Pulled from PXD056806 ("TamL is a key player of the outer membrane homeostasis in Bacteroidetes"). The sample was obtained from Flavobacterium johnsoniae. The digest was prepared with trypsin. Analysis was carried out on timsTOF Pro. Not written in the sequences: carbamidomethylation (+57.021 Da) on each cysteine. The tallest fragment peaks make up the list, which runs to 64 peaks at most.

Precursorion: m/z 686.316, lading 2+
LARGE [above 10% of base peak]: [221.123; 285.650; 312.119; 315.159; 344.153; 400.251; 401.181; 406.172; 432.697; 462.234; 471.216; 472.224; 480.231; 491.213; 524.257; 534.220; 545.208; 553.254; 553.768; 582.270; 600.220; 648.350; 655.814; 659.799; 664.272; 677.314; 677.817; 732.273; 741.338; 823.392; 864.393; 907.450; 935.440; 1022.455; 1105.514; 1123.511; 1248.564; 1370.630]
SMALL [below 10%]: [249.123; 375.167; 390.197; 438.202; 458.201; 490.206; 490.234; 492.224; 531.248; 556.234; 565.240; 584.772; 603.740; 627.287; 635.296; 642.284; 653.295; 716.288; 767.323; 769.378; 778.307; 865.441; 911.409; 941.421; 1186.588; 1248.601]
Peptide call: TFTSAPNEWYR, 99%
Chemical formula: C63H86N16O19; Intensity explained: 42%; Bonds covered: 6 of 10; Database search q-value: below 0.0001; Residues the ladder does not order: T1-F2, P6-N7, W9-R11
Assigned peaks: 864.393 [y6], 677.817 [precursor-NH3^2], 1123.511 [y9], 935.440 [y7], 524.257 [y3], 677.314 [precursor-H2O^2], 1022.455 [y8], 553.254 [y9-H2O^2], 432.697 [y6^2], 221.123 [a2], 1105.514 [y9-H2O], 627.287 [y10-NH3^2], 635.296 [y4-H2O], 490.234 [b5-H2O], 653.295 [y4], 249.123 [b2], 375.167 [y5-H2O^2]